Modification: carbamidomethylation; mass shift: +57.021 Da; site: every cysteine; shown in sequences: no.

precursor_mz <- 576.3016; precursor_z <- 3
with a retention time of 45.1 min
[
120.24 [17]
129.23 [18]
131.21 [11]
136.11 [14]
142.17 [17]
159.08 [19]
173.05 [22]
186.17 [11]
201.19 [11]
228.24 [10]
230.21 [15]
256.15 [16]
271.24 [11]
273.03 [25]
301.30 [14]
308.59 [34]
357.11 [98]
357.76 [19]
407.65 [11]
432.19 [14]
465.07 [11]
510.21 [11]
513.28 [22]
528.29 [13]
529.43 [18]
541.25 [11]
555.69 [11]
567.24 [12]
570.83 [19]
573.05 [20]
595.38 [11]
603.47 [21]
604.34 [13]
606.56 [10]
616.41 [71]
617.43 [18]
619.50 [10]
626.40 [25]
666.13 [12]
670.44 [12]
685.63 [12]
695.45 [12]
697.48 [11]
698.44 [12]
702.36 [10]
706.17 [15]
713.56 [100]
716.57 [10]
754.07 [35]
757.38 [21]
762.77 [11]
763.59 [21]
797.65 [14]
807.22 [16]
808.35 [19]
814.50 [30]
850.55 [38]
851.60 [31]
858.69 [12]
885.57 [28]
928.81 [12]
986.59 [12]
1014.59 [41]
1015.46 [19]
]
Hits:
1. RINEIMGAEPPGSSLR, 99%
Modifications: none
Mass error: -0.1 ppm
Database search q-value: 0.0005
From protein: Heme biosynthesis protein HemY (BK022_17615, A0A1S1NY36)
Protein positions: 13-28
Observed mass: 1725.883 Da
Peaks accounted for: 713.56 is y7 | 616.41 is y6 | 1014.59 is b9 | 814.50 is b7 | 885.57 is b8 | 626.40 is b5 | 513.28 is b4 | 757.38 is b6 | 1015.46 is b9 isotope | 617.43 is y6 isotope | 129.23 is a1 | 695.45 is y7-H2O | 271.24 is y2-NH3

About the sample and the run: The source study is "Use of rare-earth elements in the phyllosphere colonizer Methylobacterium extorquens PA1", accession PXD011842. The sample under study is from Methylorubrum extorquens PA1. The sample: strain: PA1; material: bacterial cells. Proteolysis was carried out with trypsin. For these measurements the instrument was Orbitrap Fusion and fragmentation was done by HCD. Fragments were measured at unit resolution, so match them within 0.5 m/z.